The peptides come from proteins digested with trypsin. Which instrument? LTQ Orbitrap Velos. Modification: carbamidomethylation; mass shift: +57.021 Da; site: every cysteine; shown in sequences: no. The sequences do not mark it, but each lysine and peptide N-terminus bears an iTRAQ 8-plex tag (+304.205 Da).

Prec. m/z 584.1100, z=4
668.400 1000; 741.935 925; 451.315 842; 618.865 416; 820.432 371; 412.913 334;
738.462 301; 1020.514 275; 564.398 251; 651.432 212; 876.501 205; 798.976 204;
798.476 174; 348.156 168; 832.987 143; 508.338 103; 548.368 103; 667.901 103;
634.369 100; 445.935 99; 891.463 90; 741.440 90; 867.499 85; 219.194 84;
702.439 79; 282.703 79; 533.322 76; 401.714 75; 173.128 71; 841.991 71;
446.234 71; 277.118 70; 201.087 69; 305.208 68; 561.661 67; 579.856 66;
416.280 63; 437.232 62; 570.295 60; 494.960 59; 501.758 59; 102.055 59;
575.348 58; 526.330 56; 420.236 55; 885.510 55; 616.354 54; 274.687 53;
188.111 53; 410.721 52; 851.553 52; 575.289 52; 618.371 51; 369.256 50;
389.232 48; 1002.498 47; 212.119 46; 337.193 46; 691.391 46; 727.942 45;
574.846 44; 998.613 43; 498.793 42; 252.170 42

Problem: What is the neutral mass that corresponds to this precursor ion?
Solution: The value is 2332.411 Da, the product of (m/z − 1.00728) and 4.

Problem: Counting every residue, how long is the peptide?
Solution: A total of 12 residues.

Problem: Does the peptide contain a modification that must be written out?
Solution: Negative.

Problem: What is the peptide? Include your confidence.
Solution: KWQNAVFLSSLK
Reliability: 99%

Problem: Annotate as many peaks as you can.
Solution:
282.703	y2^2
369.256	b1^2
451.315	y1
526.330	b3^2
564.398	y2
618.865	b5^2
651.432	y3
668.400	b6^2
738.462	y4
741.935	b7^2
798.476	b8^2
798.976	b8^2 iso1
832.987	b9-18^2
841.991	b9^2
851.553	y5
876.501	b10-18^2
885.510	b10^2
998.613	y6

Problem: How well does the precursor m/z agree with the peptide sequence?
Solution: The expected m/z is 584.1082, making the error +3.2 ppm.

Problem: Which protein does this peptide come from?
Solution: Histone linker H1 (H1, B7FX66), residues 87 to 98.

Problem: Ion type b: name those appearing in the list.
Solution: b1, b3, b5, b6, b7, b8, b9 and b10.

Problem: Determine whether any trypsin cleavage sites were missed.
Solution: Missed cleavages: 1; C-terminal to K1.